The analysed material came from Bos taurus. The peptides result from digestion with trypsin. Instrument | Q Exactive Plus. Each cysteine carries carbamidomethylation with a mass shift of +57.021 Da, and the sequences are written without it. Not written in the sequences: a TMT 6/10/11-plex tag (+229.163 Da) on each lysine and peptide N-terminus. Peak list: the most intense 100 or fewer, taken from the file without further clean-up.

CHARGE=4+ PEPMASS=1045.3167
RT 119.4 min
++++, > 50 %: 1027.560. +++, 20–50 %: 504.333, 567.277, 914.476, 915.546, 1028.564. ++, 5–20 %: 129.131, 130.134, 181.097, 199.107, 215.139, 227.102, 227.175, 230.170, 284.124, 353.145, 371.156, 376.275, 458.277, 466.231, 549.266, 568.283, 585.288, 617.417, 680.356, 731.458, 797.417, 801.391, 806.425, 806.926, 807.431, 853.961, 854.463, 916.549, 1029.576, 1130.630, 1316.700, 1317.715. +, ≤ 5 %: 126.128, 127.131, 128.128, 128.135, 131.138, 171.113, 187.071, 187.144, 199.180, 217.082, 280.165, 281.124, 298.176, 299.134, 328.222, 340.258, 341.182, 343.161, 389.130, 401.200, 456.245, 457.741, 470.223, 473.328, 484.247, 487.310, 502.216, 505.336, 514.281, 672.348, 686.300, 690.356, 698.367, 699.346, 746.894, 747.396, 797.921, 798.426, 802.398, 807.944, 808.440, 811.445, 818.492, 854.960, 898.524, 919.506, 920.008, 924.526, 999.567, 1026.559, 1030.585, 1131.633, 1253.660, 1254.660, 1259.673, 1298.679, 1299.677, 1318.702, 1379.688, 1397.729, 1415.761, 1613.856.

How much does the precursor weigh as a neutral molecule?
4177.238 Da; that is (m/z − 1.00728) times 4.

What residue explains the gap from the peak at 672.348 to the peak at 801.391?
The residue matching the gap of 129.043 is glutamate (E), residue mass 129.043.

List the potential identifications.
ANQEELLPEGSITLIILLTDGDPTVGETNPSNIQK, 0.99

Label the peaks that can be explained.
126.128 [reporter ion]; 127.131 [reporter ion]; 128.128 [reporter ion]; 128.135 [reporter ion]; 129.131 [reporter ion]; 130.134 [reporter ion]; 131.138 [reporter ion]; 171.113 [PT-CO internal]; 181.097 [PT-H2O internal]; 187.071 [EG internal]; 187.144 [IT-CO internal]; 199.107 [PT internal]; 199.180 [LL-CO internal]; 215.139 [IT internal]; 217.082 [TD internal]; 227.102 [PE internal]; 227.175 [LL internal]; 230.170 [intact tag]; 280.165 [PTV-H2O internal]; 281.124 [NPS-H2O internal]; 284.124 [PEG internal]; 298.176 [PTV internal]; 299.134 [NPS internal]; 328.222 [ITL internal]; 340.258 [LII internal]; 371.156 [PEGS internal]; 376.275 [y1]; 389.130 [TDGD internal]; 458.277 [y6++]; 487.310 [y2-NH3]; 504.333 [y2]; 505.336 [y2 13C]; 585.288 [PEGSIT internal]; 617.417 [y3]; 672.348 [b4]; 731.458 [y4]; 801.391 [b5]; 802.398 [b5 13C]; 818.492 [y5]; 898.524 [y6-NH3]; 914.476 [b6]; 915.546 [y6]; 916.549 [y6 13C]; 999.567 [a7]; 1027.560 [b7]; 1028.564 [b7 13C]; 1029.576 [b7 13C2]; 1030.585 [b7 13C3]; 1130.630 [y8]; 1131.633 [y8 13C]; 1253.660 [b9]; 1254.660 [b9 13C]; 1259.673 [y9]; 1298.679 [y10-H2O]; 1299.677 [y10-NH3]; 1316.700 [y10]; 1317.715 [y10 13C]; 1379.688 [b11-H2O]; 1397.729 [b11]; 1415.761 [y11]; 1613.856 [y13]

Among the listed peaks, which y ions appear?
y1, y2, y3, y4, y5, y6, y8, y9, y10, y11 and y13.

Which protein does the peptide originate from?
Inter-alpha (Globulin) inhibitor H4 (Plasma Kallikrein-sensitive glycoprotein) (ITIH4, Q5EA67), residues 367 to 401.

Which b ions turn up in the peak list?
b4, b5, b6, b7, b9 and b11.

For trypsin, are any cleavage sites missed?
Zero missed sites.